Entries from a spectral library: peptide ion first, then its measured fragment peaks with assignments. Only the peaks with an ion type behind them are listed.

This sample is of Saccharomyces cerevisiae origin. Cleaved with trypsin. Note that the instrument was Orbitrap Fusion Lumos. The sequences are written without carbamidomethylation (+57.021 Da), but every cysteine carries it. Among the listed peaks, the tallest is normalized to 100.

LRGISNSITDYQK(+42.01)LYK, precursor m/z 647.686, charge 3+
217.082 5 int. TD
310.176 15 y2
355.701 12 b7-H2O++
356.193 5 b7-NH3++
364.706 10 b7++
423.260 8 y3
440.298 5 b4
462.235 4 int. YQK(+42.01)
471.772 8 b9++
527.330 6 b5
577.262 6 int. DYQK(+42.01)
593.366 18 y4
641.373 20 b6
641.683 4 p-H2O+++
700.410 20 a7
704.398 5 y5-NH3
710.395 43 b7-H2O
721.425 16 y5
728.405 89 b7
813.494 16 a8
841.489 23 b8
884.488 30 y6
942.537 3 b9
999.515 37 y7
1057.563 11 b10
1082.552 4 y8-H2O
1100.562 100 y8
Certainty: 90%

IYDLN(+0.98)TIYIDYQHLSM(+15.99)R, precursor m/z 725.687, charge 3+
201.123 17 int. LS
229.118 10 int. DL
249.160 100 a2
277.155 32 b2
279.098 16 int. YD
330.166 17 y5++
345.188 10 y3-CH4SO
392.182 82 b3
409.187 19 y3
493.230 12 int. N(+0.98)TIY
522.271 13 y4
595.331 14 y5-CH4SO
659.330 22 y5
671.317 25 y10++
721.341 12 b6
723.390 9 y6-CH4SO
727.859 17 y11++
778.383 18 y12++
787.388 14 y6
803.897 16 y13-CH4SO++
835.896 47 y13++
886.454 21 y7-CH4SO
892.438 21 y14++
949.952 23 y15++
950.453 52 y7
1001.480 42 y8-CH4SO
1031.483 10 y16++
1065.478 55 y8
1114.564 35 y9-CH4SO
1178.562 33 y9
1277.628 40 y10-CH4SO
1341.626 40 y10
1390.713 13 y11-CH4SO
1454.710 12 y11
Certainty: 99%